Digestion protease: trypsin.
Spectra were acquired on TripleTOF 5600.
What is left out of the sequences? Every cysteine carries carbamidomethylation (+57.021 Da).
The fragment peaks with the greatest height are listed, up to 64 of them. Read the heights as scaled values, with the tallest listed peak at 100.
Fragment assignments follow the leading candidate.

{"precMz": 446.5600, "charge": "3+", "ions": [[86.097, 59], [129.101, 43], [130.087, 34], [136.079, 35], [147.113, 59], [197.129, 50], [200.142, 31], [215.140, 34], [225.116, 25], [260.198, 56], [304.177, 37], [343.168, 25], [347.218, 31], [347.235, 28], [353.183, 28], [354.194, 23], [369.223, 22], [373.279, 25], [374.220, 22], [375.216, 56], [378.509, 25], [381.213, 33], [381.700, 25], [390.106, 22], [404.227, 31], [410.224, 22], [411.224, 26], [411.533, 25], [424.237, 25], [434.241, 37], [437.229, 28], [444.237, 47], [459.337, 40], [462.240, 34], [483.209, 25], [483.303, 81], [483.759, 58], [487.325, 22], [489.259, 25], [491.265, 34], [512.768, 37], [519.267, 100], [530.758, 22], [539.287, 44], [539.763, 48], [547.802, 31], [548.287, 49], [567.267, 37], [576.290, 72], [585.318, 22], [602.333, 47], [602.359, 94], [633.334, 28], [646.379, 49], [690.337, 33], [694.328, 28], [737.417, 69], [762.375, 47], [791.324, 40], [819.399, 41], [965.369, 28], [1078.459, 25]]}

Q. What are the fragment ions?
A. y1 (147.11), y2 (260.20), y3 (373.28), y4 (487.33), y5 (602.36), y6 (762.38), y6++ (381.70), y7 (819.40), b2 (304.18), b3 (375.22), b4 (462.24), b5 (519.27), b6 (576.29), b10 (1078.46), y1-H2O (129.10), y1-NH3 (130.09), y5-NH3 (585.32), b4-H2O (444.24), a3 (347.22), CDN internal (390.11), immonium L/I (86.10)

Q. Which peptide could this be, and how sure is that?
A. RFASGGCDNLIK, 0.99

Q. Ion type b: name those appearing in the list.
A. b2, b3, b4, b5, b6 and b10.